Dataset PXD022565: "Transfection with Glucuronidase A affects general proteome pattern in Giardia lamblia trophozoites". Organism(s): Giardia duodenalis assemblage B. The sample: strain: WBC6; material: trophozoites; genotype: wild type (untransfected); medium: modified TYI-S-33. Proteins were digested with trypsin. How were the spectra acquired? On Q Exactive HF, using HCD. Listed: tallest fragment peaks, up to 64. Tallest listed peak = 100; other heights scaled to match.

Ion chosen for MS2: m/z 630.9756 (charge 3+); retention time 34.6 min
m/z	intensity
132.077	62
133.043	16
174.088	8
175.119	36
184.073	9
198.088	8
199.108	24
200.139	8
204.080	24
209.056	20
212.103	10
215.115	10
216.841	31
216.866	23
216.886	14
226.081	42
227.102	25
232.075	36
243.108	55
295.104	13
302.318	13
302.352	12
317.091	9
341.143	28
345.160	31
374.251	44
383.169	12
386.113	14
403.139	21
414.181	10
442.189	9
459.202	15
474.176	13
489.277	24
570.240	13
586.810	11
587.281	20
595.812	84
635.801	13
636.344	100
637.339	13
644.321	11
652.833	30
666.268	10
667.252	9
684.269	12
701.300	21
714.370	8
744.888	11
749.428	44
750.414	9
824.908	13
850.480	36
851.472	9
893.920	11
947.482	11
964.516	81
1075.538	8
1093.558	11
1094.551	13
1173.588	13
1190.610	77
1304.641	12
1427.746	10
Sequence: NQC(cam)ALNPENTIFDAKR
Estimated confidence: confident
Modified residues: carbamidomethylation on C3 | Bond coverage: 13 of 15 | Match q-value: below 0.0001 | Source protein: Cytosolic HSP70 (QR46_4664, A0A132NNL3)
Assignments: 133.043 (immonium C(cam)), 175.119 (y1), 199.108 (int PE-28), 200.139 (int AK), 204.080 (int C(cam)A-28), 212.103 (int NP), 215.115 (a2), 226.081 (b2-17), 227.102 (int PE), 232.075 (int C(cam)A), 243.108 (b2), 341.143 (int NPE), 345.160 (int C(cam)AL), 374.251 (y3), 386.113 (b3-17), 403.139 (b3), 442.189 (int PENT), 459.202 (int C(cam)ALN), 474.176 (b4), 489.277 (y4), 570.240 (b5-17), 586.810 (y10-18^2), 595.812 (y10^2), 636.344 (y5), 644.321 (y11-17^2), 652.833 (y11^2), 684.269 (b6-17), 701.300 (b6), 744.888 (y13^2), 749.428 (y6), 824.908 (y14^2), 850.480 (y7), 947.482 (y8-17), 964.516 (y8), 1075.538 (y9-18), 1093.558 (y9), 1173.588 (y10-17), 1190.610 (y10), 1304.641 (y11)